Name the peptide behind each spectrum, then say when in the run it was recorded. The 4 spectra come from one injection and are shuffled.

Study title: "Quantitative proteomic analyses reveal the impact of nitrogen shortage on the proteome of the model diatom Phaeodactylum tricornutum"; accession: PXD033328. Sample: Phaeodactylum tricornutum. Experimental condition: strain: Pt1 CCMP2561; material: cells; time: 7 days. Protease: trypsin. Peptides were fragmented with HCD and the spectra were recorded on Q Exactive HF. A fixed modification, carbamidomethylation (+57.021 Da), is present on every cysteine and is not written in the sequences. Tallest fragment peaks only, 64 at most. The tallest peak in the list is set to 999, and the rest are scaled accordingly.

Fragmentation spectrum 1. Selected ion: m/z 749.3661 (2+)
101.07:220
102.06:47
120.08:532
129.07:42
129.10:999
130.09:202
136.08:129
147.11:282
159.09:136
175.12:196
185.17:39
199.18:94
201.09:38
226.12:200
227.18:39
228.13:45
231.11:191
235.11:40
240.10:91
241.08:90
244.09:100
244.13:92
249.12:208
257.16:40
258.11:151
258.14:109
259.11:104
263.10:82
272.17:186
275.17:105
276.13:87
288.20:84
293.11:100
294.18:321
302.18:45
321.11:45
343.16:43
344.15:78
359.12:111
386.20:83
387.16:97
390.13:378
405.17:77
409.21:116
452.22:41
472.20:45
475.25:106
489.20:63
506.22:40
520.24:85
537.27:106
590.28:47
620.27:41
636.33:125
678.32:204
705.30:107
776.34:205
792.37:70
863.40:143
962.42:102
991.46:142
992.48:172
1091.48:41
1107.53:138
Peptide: FDKN(deam)NEIVQDFK
Confidence in the match: 90%
Alternatives: FDKNN(deam)EIVQDFK (confidence 10%)
Positional isomers that this scan does not fully resolve.
Annotated peaks, taking the likeliest candidate: 129.10 is y1-18, 120.08 is immonium F, 294.18 is y2, 147.11 is y1, 101.07 is immonium Q, 130.09 is y1-17, 1107.53 is y9, 636.33 is y5, 409.21 is y3, 359.12 is N(deam)NE internal, 537.27 is y4, 520.24 is y4-17, 263.10 is b2, 489.20 is b4-17, 102.06 is immonium E, 472.20 is N(deam)NEI internal, 343.16 is VQD internal, 620.27 is b5, 235.11 is a2, 506.22 is b4
Eluted at 39.6 min

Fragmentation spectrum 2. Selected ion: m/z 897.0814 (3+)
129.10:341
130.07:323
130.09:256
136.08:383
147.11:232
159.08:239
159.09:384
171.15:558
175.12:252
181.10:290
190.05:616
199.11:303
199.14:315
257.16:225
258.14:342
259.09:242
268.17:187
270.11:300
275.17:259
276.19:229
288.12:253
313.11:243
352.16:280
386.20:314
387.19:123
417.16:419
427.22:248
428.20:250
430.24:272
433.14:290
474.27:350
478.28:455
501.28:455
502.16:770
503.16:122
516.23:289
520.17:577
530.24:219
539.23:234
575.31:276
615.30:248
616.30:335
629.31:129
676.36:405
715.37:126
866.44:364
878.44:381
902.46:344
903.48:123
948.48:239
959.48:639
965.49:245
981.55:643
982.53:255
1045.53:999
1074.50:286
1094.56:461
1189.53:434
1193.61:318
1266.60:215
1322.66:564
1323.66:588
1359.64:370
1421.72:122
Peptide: VVSAEEIPDGWM(ox)GLDN(deam)GPETTAQQK
Confidence in the match: 98%
Annotated peaks: 959.48 is y9, 171.15 is a2, 1189.53 is y11, 417.16 is SAEE internal, 676.36 is y6, 159.09 is immonium W, 1359.64 is y13, 474.27 is y4, 902.46 is y8, 258.14 is y2-17, 129.10 is y1-18, 199.14 is b2, 386.20 is y3-17, 270.11 is PDG internal, 1074.50 is y10, 575.31 is y5, 275.17 is y2, 130.09 is y1-17, 288.12 is SAE internal, 615.30 is b6, 147.11 is y1, 257.16 is y2-18, 1266.60 is b12-64, 268.17 is b3-18
Eluted at 72.6 min

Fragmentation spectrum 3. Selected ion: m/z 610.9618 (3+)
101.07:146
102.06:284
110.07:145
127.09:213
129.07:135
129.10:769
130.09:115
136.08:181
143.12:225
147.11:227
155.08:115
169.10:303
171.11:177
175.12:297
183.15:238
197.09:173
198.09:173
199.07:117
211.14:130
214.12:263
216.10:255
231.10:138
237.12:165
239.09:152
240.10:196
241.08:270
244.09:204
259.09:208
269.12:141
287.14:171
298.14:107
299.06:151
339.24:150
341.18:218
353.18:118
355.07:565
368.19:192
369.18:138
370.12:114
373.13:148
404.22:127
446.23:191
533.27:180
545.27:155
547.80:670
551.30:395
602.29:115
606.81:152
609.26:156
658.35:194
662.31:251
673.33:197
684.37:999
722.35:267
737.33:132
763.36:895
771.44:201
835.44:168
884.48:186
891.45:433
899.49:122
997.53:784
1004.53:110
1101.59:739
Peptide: VNEEEEPLKTEEQTR
Confidence in the match: 99%
Annotated peaks: 763.36 is y6, 1101.59 is y9, 891.45 is y7, 551.30 is y9^2+, 175.12 is y1, 102.06 is immonium E, 214.12 is b2, 662.31 is y5, 446.23 is y7^2+, 533.27 is y4, 197.09 is b2-17, 606.81 is y10-18^2+, 339.24 is PLK internal, 373.13 is NEE internal, 101.07 is immonium Q, 404.22 is y3, 1004.53 is y8
Eluted at 16.7 min

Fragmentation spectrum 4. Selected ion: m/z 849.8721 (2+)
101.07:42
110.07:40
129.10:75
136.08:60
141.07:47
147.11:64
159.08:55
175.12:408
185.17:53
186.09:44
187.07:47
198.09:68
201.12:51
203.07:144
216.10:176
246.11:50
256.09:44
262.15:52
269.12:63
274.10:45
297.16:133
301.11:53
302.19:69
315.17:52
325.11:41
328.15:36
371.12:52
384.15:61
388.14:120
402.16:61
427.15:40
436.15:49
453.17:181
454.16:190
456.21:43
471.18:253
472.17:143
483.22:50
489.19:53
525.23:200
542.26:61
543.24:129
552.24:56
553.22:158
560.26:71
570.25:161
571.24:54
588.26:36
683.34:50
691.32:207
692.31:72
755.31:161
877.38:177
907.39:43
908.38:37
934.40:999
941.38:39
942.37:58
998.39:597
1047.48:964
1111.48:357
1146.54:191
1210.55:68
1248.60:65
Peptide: SN(deam)ANTVIGGEGGGFM(ox)DR
Confidence in the match: 98%
Annotated peaks: 934.40 is y10-64, 1047.48 is y11-64, 998.39 is y10, 175.12 is y1, 1111.48 is y11, 471.18 is b5-18, 691.32 is y7-64, 1146.54 is y12-64, 877.38 is y9-64, 755.31 is y7, 570.25 is b6-18, 203.07 is b2, 472.17 is b5-17, 297.16 is NTV-18 internal, 388.14 is b4, 560.26 is a6, 1210.55 is y12, 402.16 is N(deam)ANT internal, 571.24 is b6-17, 301.11 is N(deam)AN internal, 489.19 is b5, 371.12 is b4-17, 315.17 is NTV internal, 683.34 is b7-18, 246.11 is a3, 274.10 is b3, 256.09 is b3-18, 941.38 is y9, 588.26 is b6
Eluted at 37.9 min